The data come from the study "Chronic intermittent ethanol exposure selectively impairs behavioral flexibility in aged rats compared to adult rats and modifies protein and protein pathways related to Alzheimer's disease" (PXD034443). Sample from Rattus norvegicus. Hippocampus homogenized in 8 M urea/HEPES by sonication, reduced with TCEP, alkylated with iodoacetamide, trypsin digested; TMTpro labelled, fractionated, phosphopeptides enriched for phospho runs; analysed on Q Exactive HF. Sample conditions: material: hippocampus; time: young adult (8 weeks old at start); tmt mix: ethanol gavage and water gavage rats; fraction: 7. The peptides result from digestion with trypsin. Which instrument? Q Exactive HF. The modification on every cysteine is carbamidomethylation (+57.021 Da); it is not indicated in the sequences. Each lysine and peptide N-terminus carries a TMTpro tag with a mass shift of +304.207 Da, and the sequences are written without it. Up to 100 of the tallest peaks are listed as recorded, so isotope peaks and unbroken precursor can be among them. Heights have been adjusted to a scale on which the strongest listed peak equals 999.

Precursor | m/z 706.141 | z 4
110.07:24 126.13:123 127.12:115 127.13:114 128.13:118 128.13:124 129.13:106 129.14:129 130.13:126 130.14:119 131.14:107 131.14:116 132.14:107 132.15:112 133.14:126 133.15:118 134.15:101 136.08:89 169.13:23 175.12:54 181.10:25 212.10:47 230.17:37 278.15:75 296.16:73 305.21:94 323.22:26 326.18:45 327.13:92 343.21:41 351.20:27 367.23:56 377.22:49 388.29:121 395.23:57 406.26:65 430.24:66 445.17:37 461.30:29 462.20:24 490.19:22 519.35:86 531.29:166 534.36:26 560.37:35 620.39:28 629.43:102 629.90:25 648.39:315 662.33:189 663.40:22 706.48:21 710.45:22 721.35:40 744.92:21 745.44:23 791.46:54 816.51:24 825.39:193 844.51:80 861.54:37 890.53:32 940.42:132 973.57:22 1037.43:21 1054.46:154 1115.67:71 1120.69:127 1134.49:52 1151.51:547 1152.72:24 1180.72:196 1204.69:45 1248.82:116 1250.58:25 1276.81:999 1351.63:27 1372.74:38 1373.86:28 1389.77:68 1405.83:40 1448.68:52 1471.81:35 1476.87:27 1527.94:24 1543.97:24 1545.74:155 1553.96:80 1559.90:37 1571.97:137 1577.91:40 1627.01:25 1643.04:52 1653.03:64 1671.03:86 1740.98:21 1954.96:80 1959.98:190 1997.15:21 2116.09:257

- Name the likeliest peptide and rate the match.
  TLEPVKPPTVPNDYMTSPAR
Assignment confidence: 99%

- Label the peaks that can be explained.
  tag reporter 126.13
tag reporter 127.12
tag reporter 127.13
tag reporter 128.13
tag reporter 128.13
tag reporter 129.13
tag reporter 129.14
tag reporter 130.13
tag reporter 130.14
tag reporter 131.14
tag reporter 131.14
tag reporter 132.14
tag reporter 132.15
tag reporter 133.14
tag reporter 133.15
tag reporter 134.15
Imm-Y 136.08
y1 175.12
int(PN) 212.10
int(PPT-18) 278.15
int(PPT) 296.16
intact tag 305.21
y3-17 326.18
int(PND) 327.13
y3 343.21
int(PPTV) 395.23
b1 406.26
y4 430.24
y8-17^2 462.20
int(PNDY) 490.19
b2 519.35
y5 531.29
a3 620.39
int(PVK) 629.43
b6-18^2 629.90
b3 648.39
y6 662.33
b4 745.44
a5 816.51
y7 825.39
b5 844.51
y8 940.42
y9-17 1037.43
y9 1054.46
y10-17 1134.49
y10 1151.51
a6 1248.82
y11 1250.58
b6 1276.81
y12 1351.63
b7 1373.86
y13 1448.68
a9 1543.97
y14 1545.74
b9-18 1553.96
b9 1571.97
a10 1643.04
b10-18 1653.03
b10 1671.03
b13 1997.15

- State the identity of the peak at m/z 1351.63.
  Assignment for m/z 1351.63: y12, i.e. the last 12 residues (TVPNDYMTSPAR), charge 1+.

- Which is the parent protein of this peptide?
  Abl interactor 1 (Abi1, Q9QZM5), residues 195 to 214.

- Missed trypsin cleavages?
  No missed sites.

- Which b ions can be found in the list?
  b1, b2, b3, b4, b5, b6, b7, b9, b10 and b13.